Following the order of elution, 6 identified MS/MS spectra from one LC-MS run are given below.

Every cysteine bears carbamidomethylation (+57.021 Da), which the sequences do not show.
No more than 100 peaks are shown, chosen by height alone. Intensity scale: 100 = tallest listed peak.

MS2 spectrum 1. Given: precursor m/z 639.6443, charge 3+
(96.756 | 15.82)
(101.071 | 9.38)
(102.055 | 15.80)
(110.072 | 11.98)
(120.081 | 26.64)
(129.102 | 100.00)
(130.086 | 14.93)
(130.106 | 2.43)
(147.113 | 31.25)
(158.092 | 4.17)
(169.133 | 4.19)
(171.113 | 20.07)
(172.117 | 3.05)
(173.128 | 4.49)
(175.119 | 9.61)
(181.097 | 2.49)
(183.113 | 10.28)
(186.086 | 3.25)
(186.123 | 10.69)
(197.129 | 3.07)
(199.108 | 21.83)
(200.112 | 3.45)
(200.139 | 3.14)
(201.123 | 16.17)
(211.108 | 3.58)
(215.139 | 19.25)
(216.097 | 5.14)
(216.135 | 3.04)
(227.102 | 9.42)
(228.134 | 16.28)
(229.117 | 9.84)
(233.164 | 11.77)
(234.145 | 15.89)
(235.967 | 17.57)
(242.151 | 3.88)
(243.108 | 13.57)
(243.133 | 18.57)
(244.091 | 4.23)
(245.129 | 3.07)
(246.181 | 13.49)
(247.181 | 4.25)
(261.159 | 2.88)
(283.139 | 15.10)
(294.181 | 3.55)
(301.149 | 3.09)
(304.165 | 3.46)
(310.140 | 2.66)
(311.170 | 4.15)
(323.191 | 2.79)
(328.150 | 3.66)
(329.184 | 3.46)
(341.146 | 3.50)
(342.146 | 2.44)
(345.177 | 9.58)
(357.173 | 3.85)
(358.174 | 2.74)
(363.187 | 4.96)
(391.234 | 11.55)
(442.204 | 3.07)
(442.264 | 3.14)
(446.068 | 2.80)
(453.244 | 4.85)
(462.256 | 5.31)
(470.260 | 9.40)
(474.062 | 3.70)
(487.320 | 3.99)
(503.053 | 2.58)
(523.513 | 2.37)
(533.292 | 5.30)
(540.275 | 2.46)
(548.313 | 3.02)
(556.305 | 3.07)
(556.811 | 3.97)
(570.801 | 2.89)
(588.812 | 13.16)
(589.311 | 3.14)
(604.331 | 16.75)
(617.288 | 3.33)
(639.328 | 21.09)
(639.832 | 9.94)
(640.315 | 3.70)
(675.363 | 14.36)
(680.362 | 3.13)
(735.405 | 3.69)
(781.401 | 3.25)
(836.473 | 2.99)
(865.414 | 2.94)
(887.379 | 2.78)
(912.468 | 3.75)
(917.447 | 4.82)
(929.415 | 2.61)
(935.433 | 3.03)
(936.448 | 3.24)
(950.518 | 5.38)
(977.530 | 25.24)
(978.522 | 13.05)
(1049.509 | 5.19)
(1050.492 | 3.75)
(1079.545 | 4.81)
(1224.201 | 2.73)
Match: IEAGVTNEDANQAAAVESK, probability 99%
Monoisotopic mass: 1915.9123 Da | Intensity explained: 38% | Order not shown by the fragments: I1-E2, A3-V5, T6-D9, A10-Q12
Ions assigned: 101.07 is immonium Q, 102.06 is immonium E, 129.10 is y1-H2O, 130.09 is y1-NH3, 130.11 is y1-H2O iso1, 147.11 is y1, 215.14 is a2, 216.14 is y2-H2O, 228.13 is internal AGV, 234.15 is y2, 242.15 is internal AAV, 243.13 is b2, 329.18 is y7-H2O++, 345.18 is y3-H2O, 363.19 is y3, 442.26 is a5, 462.26 is y4, 470.26 is b5, 533.29 is y5, 604.33 is y6, 675.36 is y7, 929.42 is b9

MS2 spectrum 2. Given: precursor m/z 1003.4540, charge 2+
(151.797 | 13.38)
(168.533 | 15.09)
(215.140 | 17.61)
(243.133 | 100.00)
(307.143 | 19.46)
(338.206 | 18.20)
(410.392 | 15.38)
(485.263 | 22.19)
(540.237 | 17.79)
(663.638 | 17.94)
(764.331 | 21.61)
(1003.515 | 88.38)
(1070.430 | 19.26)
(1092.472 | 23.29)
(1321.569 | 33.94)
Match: ELLEAETQAQENDLDCK, probability 90%
Monoisotopic mass: 2004.8946 Da | Intensity explained: 58% | Order not shown by the fragments: E1-L2, L3-E4, A5-E6, T7-Q8, A9-E11, N12-D15, C16-K17
Ions assigned: 215.14 is a2, 243.13 is b2, 307.14 is y2, 338.21 is b3-H2O, 485.26 is b4, 764.33 is y6, 1092.47 is y9, 1321.57 is y11

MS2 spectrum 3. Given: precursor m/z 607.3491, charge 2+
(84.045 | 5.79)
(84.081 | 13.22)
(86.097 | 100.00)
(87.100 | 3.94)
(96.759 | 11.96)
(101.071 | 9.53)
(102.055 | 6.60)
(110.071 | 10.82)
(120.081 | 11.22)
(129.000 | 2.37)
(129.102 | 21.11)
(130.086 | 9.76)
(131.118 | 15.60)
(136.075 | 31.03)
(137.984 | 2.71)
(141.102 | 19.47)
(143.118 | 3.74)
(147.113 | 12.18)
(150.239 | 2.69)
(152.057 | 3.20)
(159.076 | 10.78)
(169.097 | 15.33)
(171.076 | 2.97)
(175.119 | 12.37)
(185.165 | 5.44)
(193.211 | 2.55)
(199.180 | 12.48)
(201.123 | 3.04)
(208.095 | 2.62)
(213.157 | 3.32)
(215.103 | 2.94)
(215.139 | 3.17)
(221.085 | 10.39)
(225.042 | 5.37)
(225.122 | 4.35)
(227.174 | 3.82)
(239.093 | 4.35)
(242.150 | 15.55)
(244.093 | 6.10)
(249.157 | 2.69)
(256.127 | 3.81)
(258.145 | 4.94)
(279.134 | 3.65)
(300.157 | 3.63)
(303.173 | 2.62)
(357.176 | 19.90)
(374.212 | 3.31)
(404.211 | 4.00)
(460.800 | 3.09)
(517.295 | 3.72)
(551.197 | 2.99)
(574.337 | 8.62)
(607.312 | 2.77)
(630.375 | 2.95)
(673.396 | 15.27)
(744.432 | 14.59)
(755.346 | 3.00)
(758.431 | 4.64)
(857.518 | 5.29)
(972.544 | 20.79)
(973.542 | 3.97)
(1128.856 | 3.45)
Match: LQDLAVSIAQR, probability 99%
Monoisotopic mass: 1212.6826 Da | Intensity explained: 45% | Order not shown by the fragments: L1-Q2, S7-I8
Ions assigned: 84.05 is immonium Q-NH3, 86.10 is immonium L/I, 87.10 is immonium L/I iso1, 101.07 is immonium Q, 175.12 is y1, 225.12 is b2-NH3, 242.15 is b2, 258.15 is internal AVS, 300.16 is internal DLA, 303.17 is y2, 357.18 is b3, 374.21 is y3, 574.34 is y5, 673.40 is y6, 744.43 is y7, 857.52 is y8, 972.54 is y9, 973.54 is y9 iso1

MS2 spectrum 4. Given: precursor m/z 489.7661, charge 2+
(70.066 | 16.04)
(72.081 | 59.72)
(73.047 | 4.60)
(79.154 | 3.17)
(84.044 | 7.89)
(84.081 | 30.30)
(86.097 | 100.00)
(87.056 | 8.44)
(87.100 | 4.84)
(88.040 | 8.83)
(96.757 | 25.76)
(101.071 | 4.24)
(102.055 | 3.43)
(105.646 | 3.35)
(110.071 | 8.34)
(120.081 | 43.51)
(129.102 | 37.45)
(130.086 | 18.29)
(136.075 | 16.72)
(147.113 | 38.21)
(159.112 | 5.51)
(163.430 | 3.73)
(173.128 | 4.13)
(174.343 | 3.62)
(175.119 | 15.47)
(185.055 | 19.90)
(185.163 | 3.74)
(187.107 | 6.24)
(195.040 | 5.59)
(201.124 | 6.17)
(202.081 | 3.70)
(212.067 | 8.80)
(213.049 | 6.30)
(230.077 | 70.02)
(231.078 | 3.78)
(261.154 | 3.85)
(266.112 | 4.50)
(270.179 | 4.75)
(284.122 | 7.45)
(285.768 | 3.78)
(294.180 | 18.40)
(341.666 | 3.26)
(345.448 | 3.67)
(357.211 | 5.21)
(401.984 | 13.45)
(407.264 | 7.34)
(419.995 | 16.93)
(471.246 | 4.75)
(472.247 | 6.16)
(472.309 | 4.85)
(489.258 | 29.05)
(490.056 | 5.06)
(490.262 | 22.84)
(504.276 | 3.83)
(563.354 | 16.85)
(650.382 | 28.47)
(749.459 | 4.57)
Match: DNVSGVLFK, probability 99%
Monoisotopic mass: 977.5182 Da | Intensity explained: 65% | Order not shown by the fragments: D1-N2, G5-V6
Ions assigned: 72.08 is immonium V, 84.08 is immonium K-NH3, 86.10 is immonium L/I, 87.06 is immonium N, 87.10 is immonium L/I iso1, 88.04 is a1, 120.08 is immonium F, 129.10 is y1-H2O, 130.09 is y1-NH3, 147.11 is y1, 159.11 is internal VS-CO, 187.11 is internal VS, 202.08 is a2, 212.07 is b2-H2O, 213.05 is b2-NH3, 230.08 is b2, 231.08 is b2 iso1, 270.18 is internal GVL, 294.18 is y2, 357.21 is internal SGVL, 407.26 is y3, 563.35 is y5, 650.38 is y6, 749.46 is y7

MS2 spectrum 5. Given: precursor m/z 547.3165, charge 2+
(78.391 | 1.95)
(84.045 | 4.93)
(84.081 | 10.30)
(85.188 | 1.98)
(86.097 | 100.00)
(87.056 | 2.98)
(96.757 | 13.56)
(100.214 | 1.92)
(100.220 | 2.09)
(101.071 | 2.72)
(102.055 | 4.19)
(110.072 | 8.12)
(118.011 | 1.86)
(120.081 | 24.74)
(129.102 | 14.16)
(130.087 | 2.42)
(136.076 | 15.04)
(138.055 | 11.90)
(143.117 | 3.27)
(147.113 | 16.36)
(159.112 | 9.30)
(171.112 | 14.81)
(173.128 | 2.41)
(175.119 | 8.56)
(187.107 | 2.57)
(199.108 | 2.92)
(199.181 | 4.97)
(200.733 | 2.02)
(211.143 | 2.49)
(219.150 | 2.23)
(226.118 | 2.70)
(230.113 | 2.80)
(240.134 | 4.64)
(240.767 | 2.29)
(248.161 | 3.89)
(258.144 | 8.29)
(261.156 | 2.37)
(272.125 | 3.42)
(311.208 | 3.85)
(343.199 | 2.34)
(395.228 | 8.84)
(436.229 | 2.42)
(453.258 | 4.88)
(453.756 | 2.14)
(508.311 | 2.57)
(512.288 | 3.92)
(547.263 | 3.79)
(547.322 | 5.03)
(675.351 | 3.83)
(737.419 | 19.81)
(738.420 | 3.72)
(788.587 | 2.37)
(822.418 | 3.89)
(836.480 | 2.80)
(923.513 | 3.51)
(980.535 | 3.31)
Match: LGSVTQIFTK, probability 99%
Monoisotopic mass: 1092.6179 Da | Intensity explained: 68% | Order not shown by the fragments: T5-Q6
Ions assigned: 84.05 is immonium Q-NH3, 84.08 is immonium K-NH3, 86.10 is immonium L/I, 101.07 is immonium Q, 120.08 is immonium F, 129.10 is y1-H2O, 130.09 is y1-NH3, 143.12 is a2, 147.11 is y1, 159.11 is internal SV-CO, 171.11 is b2, 187.11 is internal SV, 230.11 is internal TQ, 240.13 is b3-H2O, 248.16 is y2, 258.14 is b3, 343.20 is internal TQI, 395.23 is y3, 453.26 is y8-H2O++, 453.76 is y8-H2O++ iso1, 508.31 is y4, 737.42 is y6, 738.42 is y6 iso1, 836.48 is y7, 923.51 is y8, 980.54 is y9

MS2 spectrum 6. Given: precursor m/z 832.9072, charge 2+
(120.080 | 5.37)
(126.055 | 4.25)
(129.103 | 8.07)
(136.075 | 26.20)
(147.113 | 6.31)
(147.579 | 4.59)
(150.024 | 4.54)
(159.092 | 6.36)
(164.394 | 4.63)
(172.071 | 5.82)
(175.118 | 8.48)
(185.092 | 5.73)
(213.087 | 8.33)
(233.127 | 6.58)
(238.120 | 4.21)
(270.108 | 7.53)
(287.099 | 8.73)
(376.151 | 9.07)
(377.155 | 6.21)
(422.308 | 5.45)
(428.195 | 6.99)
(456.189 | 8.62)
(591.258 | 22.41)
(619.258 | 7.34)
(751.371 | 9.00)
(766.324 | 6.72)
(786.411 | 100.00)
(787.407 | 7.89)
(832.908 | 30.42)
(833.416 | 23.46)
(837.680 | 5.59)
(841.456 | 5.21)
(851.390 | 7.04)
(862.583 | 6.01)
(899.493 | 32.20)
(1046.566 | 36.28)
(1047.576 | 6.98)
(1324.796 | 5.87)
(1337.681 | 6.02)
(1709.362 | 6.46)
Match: YPDGWFLPETGVQR, probability 90%
Monoisotopic mass: 1663.7995 Da | Intensity explained: 77% | Order not shown by the fragments: P2-D3, G4-W5, P8-Q13
Ions assigned: 120.08 is immonium F, 136.08 is immonium Y, 159.09 is immonium W, 175.12 is y1, 185.09 is internal PD-CO, 213.09 is internal PD, 233.13 is a2, 270.11 is internal PDG, 376.15 is b3, 456.19 is internal PDGW, 591.26 is a5, 619.26 is b5, 751.37 is y13++, 766.32 is b6, 786.41 is y7, 787.41 is y7 iso1, 832.91 is precursor++, 833.42 is precursor++ iso1, 899.49 is y8, 1046.57 is y9, 1047.58 is y9 iso1

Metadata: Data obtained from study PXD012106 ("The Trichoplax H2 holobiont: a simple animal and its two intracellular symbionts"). In terms of species, the sample is from Trichoplax sp. H2. Experimental condition: material: whole animals. Digestion was done with trypsin. Instrument used: Q Exactive. Fragmentation used: HCD.